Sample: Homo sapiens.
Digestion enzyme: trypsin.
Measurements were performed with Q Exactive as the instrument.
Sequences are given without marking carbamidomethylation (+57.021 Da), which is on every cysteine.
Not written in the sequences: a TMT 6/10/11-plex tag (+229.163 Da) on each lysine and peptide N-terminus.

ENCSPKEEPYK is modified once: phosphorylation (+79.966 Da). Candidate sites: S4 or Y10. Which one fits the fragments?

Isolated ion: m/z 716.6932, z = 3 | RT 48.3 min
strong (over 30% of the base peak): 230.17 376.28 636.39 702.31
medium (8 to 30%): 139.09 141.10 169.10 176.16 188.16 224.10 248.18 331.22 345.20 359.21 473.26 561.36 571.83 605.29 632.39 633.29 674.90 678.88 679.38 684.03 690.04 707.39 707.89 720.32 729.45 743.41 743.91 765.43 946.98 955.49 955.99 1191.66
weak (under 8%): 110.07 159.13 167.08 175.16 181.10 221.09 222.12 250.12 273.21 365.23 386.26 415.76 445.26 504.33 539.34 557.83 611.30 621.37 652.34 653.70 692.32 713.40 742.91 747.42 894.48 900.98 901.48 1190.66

The site turns out to be S4: ENCS[Phospho]PKEEPYK. ion(s): y3+ at 636.39, y7++ at 674.90 and y4+ at 765.43 | fits: S4 | does not fit: Y10.

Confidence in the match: 0.99
Matched peaks: cleaved tag at 230.17, a1+ at 331.22, b1+ at 359.21, y1+ at 376.28, a2+ at 445.26, b2+ at 473.26, y2+ at 539.34, a3+ at 605.29, b3+ at 633.29, y3+ at 636.39, y7++ at 674.90, prec-H3PO4+++ at 684.03, b7++ at 692.32, b4-H3PO4+ at 702.31, int PKEE at 713.40, y4-H2O+ at 747.42, y4+ at 765.43, y5+ at 894.48